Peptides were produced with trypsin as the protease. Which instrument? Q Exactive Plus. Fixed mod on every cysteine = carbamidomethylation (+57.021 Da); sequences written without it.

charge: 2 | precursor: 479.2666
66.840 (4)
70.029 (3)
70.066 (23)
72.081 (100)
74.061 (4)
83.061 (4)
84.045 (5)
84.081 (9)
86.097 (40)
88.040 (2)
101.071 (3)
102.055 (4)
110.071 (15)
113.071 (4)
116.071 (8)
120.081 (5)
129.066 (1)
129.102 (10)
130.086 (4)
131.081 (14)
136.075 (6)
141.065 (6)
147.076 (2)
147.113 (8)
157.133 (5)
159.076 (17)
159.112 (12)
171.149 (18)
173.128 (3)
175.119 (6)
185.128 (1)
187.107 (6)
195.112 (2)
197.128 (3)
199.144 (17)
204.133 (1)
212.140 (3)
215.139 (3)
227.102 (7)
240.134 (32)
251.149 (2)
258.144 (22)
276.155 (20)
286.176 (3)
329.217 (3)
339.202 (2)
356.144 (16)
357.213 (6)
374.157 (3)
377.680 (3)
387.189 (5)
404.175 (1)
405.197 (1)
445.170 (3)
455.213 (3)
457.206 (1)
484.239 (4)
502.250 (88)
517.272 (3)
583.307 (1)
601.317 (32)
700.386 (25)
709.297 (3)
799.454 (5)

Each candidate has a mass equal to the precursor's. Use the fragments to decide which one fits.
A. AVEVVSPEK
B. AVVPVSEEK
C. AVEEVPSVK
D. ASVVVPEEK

D, sequence ASVVVPEEK.

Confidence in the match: 0.99
Peak annotations:
70.066	P immonium
72.081	V immonium
84.045	E-H2O immonium
84.081	K-NH3 immonium
102.055	E immonium
129.102	y1-H2O
130.086	y1-NH3
131.081	a2
141.065	b2-H2O
147.113	y1
159.076	b2
159.112	SV-CO internal
171.149	VV-CO internal
187.107	SV internal
197.128	VP internal
199.144	VV internal
227.102	PE internal
240.134	b3-H2O
258.144	b3
276.155	y2
286.176	SVV internal
329.217	a4
339.202	b4-H2O
356.144	PEE internal
357.213	b4
387.189	y3-H2O
405.197	y3
455.213	VPEE internal
484.239	y4-H2O
502.250	y4
583.307	y5-H2O
601.317	y5
700.386	y6
799.454	y7